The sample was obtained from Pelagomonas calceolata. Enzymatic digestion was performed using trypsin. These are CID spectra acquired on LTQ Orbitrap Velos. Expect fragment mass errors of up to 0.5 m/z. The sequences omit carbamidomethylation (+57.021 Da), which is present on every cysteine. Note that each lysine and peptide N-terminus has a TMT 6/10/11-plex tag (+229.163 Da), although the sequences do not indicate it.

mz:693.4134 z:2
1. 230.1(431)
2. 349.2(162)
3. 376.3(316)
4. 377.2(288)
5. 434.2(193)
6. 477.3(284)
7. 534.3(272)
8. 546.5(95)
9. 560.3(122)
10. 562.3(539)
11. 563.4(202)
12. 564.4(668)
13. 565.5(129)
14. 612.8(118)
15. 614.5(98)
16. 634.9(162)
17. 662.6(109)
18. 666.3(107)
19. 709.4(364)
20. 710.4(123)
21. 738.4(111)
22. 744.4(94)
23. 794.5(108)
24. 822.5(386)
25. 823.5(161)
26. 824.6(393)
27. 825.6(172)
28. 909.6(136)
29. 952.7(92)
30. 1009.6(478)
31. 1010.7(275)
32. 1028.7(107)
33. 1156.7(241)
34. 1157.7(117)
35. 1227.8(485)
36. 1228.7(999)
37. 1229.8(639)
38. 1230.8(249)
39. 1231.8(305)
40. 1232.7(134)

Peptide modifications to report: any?
None.

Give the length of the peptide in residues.
Peptide length = 8 residues.

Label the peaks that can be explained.
y1 +K 376.3
y2 +T 477.3
y3 +S 564.4
y5 +FL 824.6
y6 +Q 952.7
y7 +G 1009.6
b1 +F 377.2
b2 +G 434.2
b3 +Q 562.3
b4 +F 709.4
b5 +L 822.5
b6 +S 909.6
a1 349.2
a3 534.3
a5 794.5
b3 isotope 563.4
y3 isotope 565.5
b4 isotope 710.4
b5 isotope 823.5
y5 isotope 825.6
y7 isotope 1010.7

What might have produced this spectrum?
#1 FGQFLSTK, 0.99

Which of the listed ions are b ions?
b1, b2, b3, b4, b5 and b6.

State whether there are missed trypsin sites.
Count: 0.

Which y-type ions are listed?
y1, y2, y3, y5, y6 and y7.

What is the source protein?
Prephenate/arogenate dehydrogenase domain-containing protein (PECAL_1P26880, A0A8J2SEQ6), residues 78 to 85.